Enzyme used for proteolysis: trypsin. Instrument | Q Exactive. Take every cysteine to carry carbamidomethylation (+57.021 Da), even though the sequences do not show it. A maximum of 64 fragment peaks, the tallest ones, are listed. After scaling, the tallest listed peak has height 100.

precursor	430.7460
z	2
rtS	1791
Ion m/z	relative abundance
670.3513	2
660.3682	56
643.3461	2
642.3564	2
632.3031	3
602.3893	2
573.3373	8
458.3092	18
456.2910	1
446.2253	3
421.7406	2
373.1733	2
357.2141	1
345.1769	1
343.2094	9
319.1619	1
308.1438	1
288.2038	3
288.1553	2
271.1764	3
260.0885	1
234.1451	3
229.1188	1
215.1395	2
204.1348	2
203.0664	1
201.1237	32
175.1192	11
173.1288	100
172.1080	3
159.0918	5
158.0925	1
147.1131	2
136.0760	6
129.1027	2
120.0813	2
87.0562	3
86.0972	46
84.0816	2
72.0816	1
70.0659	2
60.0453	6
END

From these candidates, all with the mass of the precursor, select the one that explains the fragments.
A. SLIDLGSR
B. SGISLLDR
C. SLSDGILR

Choose C, SLSDGILR.

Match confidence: 0.99
Interpreted peaks:
60.0453	a1
86.0972	imm. L/I
158.0925	y1-NH3
173.1288	a2
175.1192	y1
201.1237	b2
203.0664	int(SD)
260.0885	int(SDG)
271.1764	y2-NH3
288.1553	b3
288.2038	y2
373.1733	int(LSDG)
421.7406	precursor-H2O(2+)
458.3092	y4
573.3373	y5
642.3564	y6-H2O
643.3461	y6-NH3
660.3682	y6